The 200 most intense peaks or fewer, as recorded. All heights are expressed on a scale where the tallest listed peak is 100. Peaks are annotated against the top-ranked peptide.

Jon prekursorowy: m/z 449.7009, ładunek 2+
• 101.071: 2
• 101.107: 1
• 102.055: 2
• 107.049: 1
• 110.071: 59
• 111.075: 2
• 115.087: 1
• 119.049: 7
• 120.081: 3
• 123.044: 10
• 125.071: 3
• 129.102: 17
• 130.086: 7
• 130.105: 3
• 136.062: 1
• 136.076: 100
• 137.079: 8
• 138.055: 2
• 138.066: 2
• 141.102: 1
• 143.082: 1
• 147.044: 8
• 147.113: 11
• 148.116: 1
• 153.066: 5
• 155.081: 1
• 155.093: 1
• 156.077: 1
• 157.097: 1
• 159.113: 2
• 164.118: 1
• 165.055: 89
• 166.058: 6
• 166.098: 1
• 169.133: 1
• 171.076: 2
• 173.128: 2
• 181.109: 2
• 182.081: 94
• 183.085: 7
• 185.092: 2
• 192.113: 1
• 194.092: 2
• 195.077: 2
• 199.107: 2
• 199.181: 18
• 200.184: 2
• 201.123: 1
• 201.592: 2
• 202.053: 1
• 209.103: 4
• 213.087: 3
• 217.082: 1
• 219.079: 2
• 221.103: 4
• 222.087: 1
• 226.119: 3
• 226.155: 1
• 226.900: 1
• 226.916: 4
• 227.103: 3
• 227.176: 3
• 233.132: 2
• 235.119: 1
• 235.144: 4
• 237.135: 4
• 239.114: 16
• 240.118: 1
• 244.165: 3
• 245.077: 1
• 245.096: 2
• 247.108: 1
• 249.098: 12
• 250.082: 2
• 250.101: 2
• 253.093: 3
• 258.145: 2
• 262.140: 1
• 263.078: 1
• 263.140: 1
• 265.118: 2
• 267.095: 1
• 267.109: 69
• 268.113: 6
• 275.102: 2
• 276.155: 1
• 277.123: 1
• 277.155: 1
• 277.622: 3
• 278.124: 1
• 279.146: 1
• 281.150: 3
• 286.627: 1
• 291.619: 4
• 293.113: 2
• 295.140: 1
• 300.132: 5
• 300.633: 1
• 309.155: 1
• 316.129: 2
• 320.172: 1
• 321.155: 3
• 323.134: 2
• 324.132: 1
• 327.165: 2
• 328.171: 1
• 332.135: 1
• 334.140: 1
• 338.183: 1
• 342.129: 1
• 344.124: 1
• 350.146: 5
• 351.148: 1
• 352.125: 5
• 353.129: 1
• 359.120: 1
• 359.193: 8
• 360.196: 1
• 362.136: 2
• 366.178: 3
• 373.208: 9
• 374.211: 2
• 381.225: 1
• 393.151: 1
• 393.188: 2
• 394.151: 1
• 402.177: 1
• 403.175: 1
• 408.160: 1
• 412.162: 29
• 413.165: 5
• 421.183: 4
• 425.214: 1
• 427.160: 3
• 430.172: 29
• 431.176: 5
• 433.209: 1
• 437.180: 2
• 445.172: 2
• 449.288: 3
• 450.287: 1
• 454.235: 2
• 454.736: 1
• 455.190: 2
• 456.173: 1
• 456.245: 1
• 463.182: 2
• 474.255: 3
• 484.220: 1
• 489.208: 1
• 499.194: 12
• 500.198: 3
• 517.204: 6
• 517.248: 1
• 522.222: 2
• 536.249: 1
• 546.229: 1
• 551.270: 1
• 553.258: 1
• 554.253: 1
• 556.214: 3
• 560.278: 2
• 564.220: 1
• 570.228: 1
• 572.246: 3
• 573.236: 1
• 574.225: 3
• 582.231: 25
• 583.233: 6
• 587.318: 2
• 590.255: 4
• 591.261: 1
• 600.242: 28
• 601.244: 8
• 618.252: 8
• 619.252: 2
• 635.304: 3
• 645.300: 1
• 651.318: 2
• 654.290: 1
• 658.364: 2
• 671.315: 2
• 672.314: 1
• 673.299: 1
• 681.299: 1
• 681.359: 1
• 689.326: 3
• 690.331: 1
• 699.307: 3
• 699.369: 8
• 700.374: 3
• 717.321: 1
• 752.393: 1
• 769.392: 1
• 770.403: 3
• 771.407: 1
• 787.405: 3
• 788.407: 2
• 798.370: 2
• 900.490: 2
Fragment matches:
102.055  immonium E
110.071  immonium H
111.075  immonium H isotope
136.076  immonium Y
137.079  immonium Y isotope
173.128  internal TV-CO
182.081  y1
183.085  y1 isotope
201.123  internal TV
239.114  a2
240.118  a2 isotope
249.098  b2-H2O
250.101  b2-H2O isotope
263.140  y2-H2O
265.118  internal EY-CO
267.109  b2
268.113  b2 isotope
275.102  internal EY-H2O
281.150  y2
293.113  internal EY
402.177  a3
412.162  b3-H2O
413.165  b3-H2O isotope
430.172  b3
431.176  b3 isotope
489.208  a4
499.194  b4-H2O
500.198  b4-H2O isotope
517.204  b4
590.255  a5
591.261  a5 isotope
600.242  b5-H2O
601.244  b5-H2O isotope
618.252  b5
619.252  b5 isotope
689.326  a6
690.331  a6 isotope
699.307  b6-H2O
717.321  b6
Peptide candidates: {"HEYSTVY": 0.95}
Chemical formula: C41H55N9O14 | Intensity explained: 53% | Bond coverage: 5 of 6 | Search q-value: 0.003 | Stretches of unproven order: H1-E2

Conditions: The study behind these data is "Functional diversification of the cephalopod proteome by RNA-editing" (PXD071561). Organism: Doryteuthis pealeii. Enzymatic digestion was performed using trypsin. Precursors were fragmented using HCD; instrument: Orbitrap Exploris 480.